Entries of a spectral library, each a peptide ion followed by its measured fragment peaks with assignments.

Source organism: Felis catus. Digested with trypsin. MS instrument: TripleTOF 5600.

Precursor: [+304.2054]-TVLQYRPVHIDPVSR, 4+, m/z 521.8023
110.072/45 <imm. H>;
136.081/8;
141.094/5;
143.098/6;
145.100/7;
147.109/6;
149.114/5;
158.094/6 <y1-NH3>;
159.107/6;
160.089/5;
161.110/5;
162.093/5;
163.109/6;
169.135/12;
175.119/19 <y1>;
197.132/11;
201.182/20;
203.184/8;
205.189/7;
219.191/10;
221.196/6;
223.202/5;
245.125/10 <y2-NH3>;
262.154/8 <y2>;
303.147/5;
305.205/10;
305.208/9;
323.216/6;
361.226/6 <y3>;
362.227/7;
366.181/5 <HID internal>;
388.239/19;
388.257/11;
406.259/18 <b1>;
434.264/5;
440.261/6 <y4-H2O>;
440.283/6;
441.241/7 <y4-NH3>;
442.251/5;
451.315/17;
458.255/40;
458.274/100 <y4>;
477.325/5 <a2>;
487.312/6 <b2-H2O>;
505.313/10;
505.343/5;
533.324/9 <b6++>;
556.271/6 <y5-NH3>;
573.308/13 <y5>;
617.366/6;
618.415/5 <b3>;
686.389/7 <y6>;
687.348/5;
746.446/6;
881.488/5;
929.576/10;
965.560/6;
1010.546/7;
1066.622/7;
1162.672/9 <b7>;
1233.763/22 <a8>;
1261.742/22 <b8>;
1398.814/8 <b9>;
1466.798/5 <y12>
Confidence: secure, 99%